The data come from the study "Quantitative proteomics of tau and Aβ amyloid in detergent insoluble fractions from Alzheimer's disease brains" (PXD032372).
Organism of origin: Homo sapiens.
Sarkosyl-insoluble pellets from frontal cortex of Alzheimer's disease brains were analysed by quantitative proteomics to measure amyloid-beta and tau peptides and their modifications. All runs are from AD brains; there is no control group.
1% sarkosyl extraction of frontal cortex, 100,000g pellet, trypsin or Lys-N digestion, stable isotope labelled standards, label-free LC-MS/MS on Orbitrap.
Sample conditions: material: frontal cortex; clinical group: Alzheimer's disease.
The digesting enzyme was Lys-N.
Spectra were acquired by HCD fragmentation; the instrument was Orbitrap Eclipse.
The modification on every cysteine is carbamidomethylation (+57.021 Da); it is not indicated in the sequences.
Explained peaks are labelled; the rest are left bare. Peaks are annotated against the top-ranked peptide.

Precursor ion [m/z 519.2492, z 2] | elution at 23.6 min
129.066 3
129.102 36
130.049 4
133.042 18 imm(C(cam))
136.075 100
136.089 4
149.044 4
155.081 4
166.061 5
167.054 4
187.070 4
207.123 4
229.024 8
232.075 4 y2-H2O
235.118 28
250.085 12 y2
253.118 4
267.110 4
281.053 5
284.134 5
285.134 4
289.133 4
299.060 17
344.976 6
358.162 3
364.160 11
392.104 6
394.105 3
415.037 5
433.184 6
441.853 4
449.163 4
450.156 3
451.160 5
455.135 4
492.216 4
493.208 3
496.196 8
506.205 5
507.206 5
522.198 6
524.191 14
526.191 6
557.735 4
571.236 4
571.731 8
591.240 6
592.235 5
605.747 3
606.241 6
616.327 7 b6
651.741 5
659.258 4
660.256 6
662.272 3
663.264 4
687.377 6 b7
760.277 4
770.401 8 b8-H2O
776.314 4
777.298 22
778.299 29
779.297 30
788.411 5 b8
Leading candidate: KALSTDATCA
Probability correct: 90%
Mods: only the fixed ones
Formula: C41H72N12O17S
Precursor error: -2.0 ppm
Share of listed intensity explained: 11%
Bonds covered: 3 of 9
Species: Homo sapiens
Precursor neutral mass: 1036.484 Da
Likely interfering peptide: KCCAAADPHECYA (3+), giving y2 253.118 | b2 289.133 | b3 449.163 | b5 591.240 | b6 662.272 | b7 777.298